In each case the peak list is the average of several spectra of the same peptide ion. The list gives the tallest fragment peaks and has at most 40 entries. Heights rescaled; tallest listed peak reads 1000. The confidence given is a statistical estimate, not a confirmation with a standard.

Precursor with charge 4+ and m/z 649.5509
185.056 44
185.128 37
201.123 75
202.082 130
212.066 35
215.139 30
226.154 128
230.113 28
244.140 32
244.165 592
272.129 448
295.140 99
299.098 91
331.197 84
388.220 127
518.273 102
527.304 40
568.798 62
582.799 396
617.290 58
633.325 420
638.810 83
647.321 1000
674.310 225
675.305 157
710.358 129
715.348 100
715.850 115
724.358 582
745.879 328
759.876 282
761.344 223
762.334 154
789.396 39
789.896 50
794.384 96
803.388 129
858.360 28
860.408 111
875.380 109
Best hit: RDVRPPAGWEEPGASNN(+0.98)SGDNGSPK
Match probability: 45%
Also possible: RDVRPPAGWEEPGASN(+0.98)NSGDNGSPK (confidence 40%); RDVRPPAGWEEPGASNNSGDN(+0.98)GSPK (confidence 15%)
Positional isomers that this scan does not fully resolve.
Fragment matches, assuming the first: internal-SN (202.082) | y_2-H2O (226.154) | a_2 (244.140) | y_2 (244.165) | y_3 (331.197) | y_4 (388.220) | b_9^2+ (518.273) | b_4 (527.304) | b_10^2+ (582.799) | y_6 (617.290) | b_11-NH3^2+ (638.810) | b_11^2+ (647.321) | y_7 (674.310) | y_7 isotope (675.305) | b_13-H2O^2+ (715.348) | b_13-NH3^2+ (715.850) | b_13^2+ (724.358) | b_14^2+ (759.876) | y_8 (761.344) | b_15-H2O^2+ (794.384) | b_15^2+ (803.388) | y_9-H2O (858.360) | b_16^2+ (860.408)

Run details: The biological source of the sample is Escherichia coli. Fragmented using HCD.